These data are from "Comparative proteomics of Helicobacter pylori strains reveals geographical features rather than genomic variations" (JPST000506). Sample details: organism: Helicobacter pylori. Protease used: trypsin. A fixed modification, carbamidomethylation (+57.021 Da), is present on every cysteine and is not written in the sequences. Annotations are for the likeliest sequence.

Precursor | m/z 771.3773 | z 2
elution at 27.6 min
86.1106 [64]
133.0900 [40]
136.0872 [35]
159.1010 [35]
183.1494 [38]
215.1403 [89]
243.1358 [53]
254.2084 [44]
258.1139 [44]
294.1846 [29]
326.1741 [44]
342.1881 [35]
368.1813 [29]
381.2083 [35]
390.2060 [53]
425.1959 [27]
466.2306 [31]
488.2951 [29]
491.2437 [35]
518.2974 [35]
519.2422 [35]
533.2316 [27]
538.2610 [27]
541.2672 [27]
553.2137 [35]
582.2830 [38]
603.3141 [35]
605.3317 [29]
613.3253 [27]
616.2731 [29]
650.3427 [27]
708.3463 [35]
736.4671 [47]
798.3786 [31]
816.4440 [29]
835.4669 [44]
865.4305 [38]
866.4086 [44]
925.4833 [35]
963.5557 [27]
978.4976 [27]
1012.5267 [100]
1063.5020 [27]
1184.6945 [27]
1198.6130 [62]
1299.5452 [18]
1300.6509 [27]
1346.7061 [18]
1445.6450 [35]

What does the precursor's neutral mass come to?
First m/z − 1.00728, then × 2: 1540.740 Da.

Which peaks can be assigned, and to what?
a2 (215.1403) | b2 (243.1358) | y2 (294.1846) | b3-H2O (326.1741) | y6-H2O++ (390.2060) | y5 (650.3427) | y7 (925.4833) | y8 (1012.5267) | y9 (1198.6130)

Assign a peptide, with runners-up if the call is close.
EITWSQFLENFK (confidence 0.99)

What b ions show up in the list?
b2.

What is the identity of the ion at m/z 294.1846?
m/z 294.1846: y2, the last 2 residues (FK), charge 1+.

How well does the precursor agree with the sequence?
Computed m/z 771.3854, giving -10.5 ppm error.